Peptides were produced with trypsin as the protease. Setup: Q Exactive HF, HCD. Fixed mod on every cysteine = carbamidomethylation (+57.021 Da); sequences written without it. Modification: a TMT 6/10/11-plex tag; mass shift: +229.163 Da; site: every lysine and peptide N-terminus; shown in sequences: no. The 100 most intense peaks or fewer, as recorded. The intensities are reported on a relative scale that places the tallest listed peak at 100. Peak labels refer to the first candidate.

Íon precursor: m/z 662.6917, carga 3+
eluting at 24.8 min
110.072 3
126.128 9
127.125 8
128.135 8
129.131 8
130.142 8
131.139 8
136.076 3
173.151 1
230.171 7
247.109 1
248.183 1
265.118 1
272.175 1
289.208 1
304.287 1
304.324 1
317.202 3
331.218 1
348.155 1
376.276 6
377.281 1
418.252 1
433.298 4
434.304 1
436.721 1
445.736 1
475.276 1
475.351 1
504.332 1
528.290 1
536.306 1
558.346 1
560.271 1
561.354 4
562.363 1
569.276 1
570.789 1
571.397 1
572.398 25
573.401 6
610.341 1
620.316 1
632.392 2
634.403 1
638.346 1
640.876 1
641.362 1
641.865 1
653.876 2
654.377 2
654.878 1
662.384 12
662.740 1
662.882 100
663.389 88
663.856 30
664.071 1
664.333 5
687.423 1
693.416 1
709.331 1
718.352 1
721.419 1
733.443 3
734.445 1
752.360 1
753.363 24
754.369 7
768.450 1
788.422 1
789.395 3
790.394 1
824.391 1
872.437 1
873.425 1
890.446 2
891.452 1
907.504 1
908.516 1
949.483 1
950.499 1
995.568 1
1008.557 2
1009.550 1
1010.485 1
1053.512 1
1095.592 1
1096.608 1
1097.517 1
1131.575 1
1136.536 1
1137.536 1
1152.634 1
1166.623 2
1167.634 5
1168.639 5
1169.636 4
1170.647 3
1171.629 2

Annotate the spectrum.
376.276 y1 +K, 433.298 y2 +G, 561.354 y3 +Q, 632.392 y4 +A, 733.443 y5 +T, 1096.608 y8 +YTV, 317.202 b1 +S, 418.252 b2 +T, 718.352 b5 +NEG, 789.395 b6 +A, 890.446 b7 +T, 1053.512 b8 +Y, 872.437 b7-H2O, 873.425 b7-NH3, 1136.536 b9-H2O, 289.208 a1, 136.076 immonium Y, 230.171 tag ion, 126.128 reporter, 127.125 reporter, 128.135 reporter, 129.131 reporter, 130.142 reporter, 131.139 reporter, 377.281 y1+i, 434.304 y2+i, 734.445 y5+i, 790.394 b6+i, 891.452 b7+i, 1137.536 b9-H2O+i

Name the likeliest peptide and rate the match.
STNEGATYTVTAQGK (prob. 99%)

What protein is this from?
Fibronectin type III domain containing 7 (Fndc7, D3ZJV4), residues 480 to 494; it is shared, with other genes numbering 1.

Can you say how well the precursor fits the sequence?
theoretical_mz=662.6897; error=+3.1 ppm.

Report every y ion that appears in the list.
y1, y2, y3, y4, y5 and y8.